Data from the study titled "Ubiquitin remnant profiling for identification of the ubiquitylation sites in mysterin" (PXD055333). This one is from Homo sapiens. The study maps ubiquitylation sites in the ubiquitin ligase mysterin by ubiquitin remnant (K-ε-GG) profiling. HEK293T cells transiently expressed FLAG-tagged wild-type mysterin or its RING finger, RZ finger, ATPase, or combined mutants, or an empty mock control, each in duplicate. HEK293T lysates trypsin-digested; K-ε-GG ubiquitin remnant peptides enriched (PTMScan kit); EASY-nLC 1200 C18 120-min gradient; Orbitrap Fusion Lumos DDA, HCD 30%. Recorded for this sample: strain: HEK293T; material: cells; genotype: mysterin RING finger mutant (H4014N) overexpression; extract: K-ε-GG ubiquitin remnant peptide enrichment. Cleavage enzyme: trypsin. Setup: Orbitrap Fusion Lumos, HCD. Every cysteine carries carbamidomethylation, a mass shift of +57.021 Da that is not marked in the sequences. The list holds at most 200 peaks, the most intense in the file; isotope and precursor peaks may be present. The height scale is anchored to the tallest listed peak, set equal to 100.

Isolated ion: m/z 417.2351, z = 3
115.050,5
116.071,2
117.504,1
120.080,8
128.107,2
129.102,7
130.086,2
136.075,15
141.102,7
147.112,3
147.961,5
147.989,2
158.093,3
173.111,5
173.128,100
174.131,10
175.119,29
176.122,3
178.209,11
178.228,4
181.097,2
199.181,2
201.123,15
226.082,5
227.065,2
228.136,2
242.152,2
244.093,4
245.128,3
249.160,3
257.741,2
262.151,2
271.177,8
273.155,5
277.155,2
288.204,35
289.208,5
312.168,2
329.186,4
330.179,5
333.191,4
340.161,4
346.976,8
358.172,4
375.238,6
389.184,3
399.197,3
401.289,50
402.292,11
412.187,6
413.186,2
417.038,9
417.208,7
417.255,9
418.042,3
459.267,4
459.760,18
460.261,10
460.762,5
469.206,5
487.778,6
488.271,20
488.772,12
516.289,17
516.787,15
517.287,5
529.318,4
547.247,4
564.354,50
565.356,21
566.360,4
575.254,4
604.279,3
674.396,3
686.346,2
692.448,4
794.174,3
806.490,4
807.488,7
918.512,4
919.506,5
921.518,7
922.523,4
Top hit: SLQDK[+114.0429]YLLR (confidence 0.99)
Molecular formula: C55H92N16O17
Share of listed intensity explained: 61%
From protein: Deubiquitinating protein VCPIP1 (VCPIP1, Q96JH7)
Position in protein: 404-412
Protein's organism: Homo sapiens
What each peak is: immonium Y = 136.075, y1-NH3 = 158.093, a2 = 173.128, a2 M+1 = 174.131, y1 = 175.119, y1 M+1 = 176.122, b2 = 201.123, int LQ = 242.152, int QD = 244.093, int YL-CO = 249.160, y2-NH3 = 271.177, int YL = 277.155, y2 = 288.204, y2 M+1 = 289.208, b3 = 329.186, int DK[+114.0429]-CO = 330.179, int DK[+114.0429] = 358.172, y3 = 401.289, y3 M+1 = 402.292, y7-H2O(2+) = 516.289, y7-H2O(2+) M+1 = 516.787, y7-H2O(2+) M+2 = 517.287, y4 = 564.354, y4 M+1 = 565.356, y4 M+2 = 566.360, b5 = 686.346, y5 = 806.490, y6 = 921.518, y6 M+1 = 922.523